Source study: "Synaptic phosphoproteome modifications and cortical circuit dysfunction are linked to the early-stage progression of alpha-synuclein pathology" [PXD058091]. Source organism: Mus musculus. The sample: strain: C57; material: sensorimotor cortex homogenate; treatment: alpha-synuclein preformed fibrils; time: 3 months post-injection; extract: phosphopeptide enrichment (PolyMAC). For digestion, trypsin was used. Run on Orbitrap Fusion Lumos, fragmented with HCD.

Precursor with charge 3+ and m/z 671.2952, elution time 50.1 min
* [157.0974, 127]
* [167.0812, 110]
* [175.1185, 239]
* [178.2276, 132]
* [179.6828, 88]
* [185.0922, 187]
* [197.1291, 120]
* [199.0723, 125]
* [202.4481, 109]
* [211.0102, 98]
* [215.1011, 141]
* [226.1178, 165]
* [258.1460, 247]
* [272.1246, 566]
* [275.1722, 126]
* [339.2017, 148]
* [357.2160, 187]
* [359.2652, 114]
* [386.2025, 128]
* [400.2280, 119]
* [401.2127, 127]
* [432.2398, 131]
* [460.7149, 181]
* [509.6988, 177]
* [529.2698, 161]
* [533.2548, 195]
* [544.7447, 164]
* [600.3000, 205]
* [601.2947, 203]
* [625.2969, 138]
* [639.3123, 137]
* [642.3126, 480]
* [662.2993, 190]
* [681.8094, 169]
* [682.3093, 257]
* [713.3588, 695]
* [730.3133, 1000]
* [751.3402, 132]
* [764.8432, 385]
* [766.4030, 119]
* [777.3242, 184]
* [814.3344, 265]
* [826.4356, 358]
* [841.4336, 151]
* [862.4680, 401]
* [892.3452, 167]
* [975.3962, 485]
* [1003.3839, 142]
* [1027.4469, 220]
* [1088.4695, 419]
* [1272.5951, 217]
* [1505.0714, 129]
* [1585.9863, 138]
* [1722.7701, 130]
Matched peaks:
157.10  a2
167.08  b2-H2O
185.09  b2
258.15  y2-NH3
272.12  b5 2+
275.17  y2
386.20  y3-H2O
533.25  y4
544.74  y9-H3PO4 2+
601.29  y10-H3PO4 2+
642.31  b6
662.30  y5
713.36  b7
777.32  y6
826.44  b8
892.35  y7
975.40  y8-H3PO4
1088.47  y9-H3PO4
1272.60  y11-H3PO4
Suggested sequence: [Acetyl]-AADDKVAILT[Phospho]DDEEEQK
Assignment confidence: 99%
Modified residues: acetylation on the N-terminus and phosphorylation on T10
Theoretical neutral mass: 2010.8671 Da
Cleavages seen: 10 of 16
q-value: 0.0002
Protein match: Major facilitator superfamily domain-containing protein 6 (Mfsd6, Q8CBH5)
Taxon: Mus musculus